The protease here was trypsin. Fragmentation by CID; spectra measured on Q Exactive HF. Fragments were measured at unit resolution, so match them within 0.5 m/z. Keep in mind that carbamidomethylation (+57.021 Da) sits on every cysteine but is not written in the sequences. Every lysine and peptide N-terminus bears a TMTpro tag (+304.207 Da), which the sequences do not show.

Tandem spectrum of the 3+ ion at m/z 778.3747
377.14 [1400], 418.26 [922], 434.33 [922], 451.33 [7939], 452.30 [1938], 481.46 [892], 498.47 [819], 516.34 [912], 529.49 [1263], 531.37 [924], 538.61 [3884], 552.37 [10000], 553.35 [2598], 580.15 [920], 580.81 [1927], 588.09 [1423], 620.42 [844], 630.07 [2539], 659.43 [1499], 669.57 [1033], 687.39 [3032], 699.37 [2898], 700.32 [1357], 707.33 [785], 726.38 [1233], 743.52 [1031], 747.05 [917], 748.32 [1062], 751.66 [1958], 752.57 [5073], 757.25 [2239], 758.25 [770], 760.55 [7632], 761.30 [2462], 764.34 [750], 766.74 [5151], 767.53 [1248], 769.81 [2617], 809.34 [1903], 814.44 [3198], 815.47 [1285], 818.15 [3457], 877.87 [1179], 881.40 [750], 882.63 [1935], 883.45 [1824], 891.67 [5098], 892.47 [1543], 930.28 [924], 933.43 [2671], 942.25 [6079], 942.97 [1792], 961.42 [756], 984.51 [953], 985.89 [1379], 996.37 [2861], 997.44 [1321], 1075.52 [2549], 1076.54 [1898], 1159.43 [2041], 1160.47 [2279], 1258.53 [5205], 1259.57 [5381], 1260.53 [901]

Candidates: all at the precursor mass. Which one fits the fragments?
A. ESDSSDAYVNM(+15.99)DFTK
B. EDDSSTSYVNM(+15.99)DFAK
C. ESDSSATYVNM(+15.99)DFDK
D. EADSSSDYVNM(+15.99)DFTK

D, sequence EADSSSDYVNM(+15.99)DFTK. Tally of matched b and y ions: 14 for A, 6 for B, 4 for C and 18 for D.

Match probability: 99%
Ion assignments:
b1 or y1-NH3 434.33
y1 451.33
y1 isotope 452.30
y5++ 481.46
y2 552.37
y2 isotope 553.35
b8++ 580.15
y7++ 588.09
b9++ 630.07
y8++ 669.57
y3 699.37
y3 isotope 700.32
b4 707.33
b11++ 760.55
y4 814.44
y4 isotope 815.47
b12++ 818.15
b6 881.40
b13++ 891.67
b14++ 942.25
y5 961.42
b7 996.37
b7 isotope 997.44
y6 1075.52
y6 isotope 1076.54
b8 1159.43
b9 1258.53